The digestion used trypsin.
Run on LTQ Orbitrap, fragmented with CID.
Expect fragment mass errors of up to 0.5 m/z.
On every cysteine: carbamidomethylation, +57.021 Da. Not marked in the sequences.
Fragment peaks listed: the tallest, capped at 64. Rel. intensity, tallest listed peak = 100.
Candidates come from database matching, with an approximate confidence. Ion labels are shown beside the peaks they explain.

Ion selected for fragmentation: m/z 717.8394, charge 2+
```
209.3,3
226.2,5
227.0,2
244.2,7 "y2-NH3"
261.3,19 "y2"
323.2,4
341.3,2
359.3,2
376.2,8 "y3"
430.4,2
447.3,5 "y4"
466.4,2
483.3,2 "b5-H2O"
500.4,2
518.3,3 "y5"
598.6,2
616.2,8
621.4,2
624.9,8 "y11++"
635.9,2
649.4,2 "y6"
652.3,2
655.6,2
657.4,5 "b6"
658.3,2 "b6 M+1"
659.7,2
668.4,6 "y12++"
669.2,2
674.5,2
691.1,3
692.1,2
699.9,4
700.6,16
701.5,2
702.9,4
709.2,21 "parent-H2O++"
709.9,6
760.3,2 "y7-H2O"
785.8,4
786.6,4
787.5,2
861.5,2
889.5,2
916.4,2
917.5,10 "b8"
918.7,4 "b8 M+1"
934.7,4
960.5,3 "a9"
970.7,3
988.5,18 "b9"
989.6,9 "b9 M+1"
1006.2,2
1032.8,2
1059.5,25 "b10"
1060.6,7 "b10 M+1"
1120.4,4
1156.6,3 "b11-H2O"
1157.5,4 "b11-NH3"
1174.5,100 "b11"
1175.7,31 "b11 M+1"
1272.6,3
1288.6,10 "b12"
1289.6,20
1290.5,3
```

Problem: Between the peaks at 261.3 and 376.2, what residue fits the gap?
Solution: gap=114.9; residue=aspartate (D); residue mass=115.0

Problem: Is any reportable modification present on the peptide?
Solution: No, nothing to report.

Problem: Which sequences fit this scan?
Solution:
1) VSQGEREMAADNK, 99%

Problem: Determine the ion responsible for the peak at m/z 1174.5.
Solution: m/z 1174.5, ion b11, the first 11 residues (VSQGEREMAAD), charge 1+.

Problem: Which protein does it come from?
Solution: Chaperone protein DnaK (dnaK, O33528, Rhizobium leguminosarum), residues 435 to 447.

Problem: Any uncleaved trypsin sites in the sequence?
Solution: Total missed: 1 (after R6).